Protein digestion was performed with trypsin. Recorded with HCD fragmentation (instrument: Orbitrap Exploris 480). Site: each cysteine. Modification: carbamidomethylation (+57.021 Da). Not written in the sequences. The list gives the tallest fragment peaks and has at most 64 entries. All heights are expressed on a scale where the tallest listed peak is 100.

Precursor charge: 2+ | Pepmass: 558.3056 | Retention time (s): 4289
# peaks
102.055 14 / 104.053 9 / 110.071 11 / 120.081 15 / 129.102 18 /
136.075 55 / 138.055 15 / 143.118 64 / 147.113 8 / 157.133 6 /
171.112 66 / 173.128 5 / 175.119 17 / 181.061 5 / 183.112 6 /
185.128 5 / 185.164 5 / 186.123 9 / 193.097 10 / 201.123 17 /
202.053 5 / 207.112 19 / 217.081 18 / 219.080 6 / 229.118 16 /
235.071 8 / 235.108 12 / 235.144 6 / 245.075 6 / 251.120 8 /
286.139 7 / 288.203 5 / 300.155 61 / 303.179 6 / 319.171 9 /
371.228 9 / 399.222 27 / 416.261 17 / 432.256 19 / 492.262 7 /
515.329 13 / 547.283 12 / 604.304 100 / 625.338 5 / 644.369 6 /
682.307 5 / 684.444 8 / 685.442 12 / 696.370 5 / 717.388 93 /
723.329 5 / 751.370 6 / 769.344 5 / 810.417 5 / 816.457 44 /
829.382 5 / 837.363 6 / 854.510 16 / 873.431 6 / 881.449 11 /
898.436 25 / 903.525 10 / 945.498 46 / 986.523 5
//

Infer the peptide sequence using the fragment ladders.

The neutral mass is 1114.597 Da for the 2+ precursor at m/z 558.3056.

The y ladder begins at 19.018 (water plus a proton) and is read from the C-terminus:
y1 175.119: +156.101 = R
y3 319.171: +144.052 = a gap consistent with G + S
y4 432.256: +113.085 = L/I
y5 547.283: +115.027 = D
y6 604.304: +57.021 = G
y7 717.388: +113.084 = L/I
y8 816.457: +99.069 = V
y9 945.498: +129.041 = E
Final y -> MH+: 170.11 = a gap consistent with A + V, or G + L/I

b ladder, starting at 1.007 for a proton, read from the N-terminus:
b2 171.112: +170.105 = a gap consistent with A + V, or G + L/I
b3 300.155: +129.043 = E
b4 399.222: +99.067 = V

The steps fix [170.105]EVLGDL[144.052]R, where a mass stands for residues that they leave open. I and L are not distinguished.

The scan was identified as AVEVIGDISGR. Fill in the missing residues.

170.105: AV, 170.106 by calculation
144.052: SG, 144.053 by calculation
Total: 1114.598 Da calculated, 1114.597 Da from the precursor.

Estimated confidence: confident, 99%
Marked peaks: 175.119 y1; 319.171 y3; 432.256 y4; 547.283 y5; 604.304 y6; 717.388 y7; 816.457 y8; 945.498 y9; 171.112 b2; 300.155 b3; 399.222 b4; 143.118 a2; 371.228 a4; 173.128 int IS-CO; 183.112 int IS-H2O; 201.123 int IS; 229.118 int VE; 286.139 int IGD; 102.055 immonium E
Likely also present: YAANAFLAM(ox)K (2+, m/z 558.28): 147.113 y1; 235.108 b2; 625.338 y5; 696.370 y6; 810.417 y7; 881.449 y8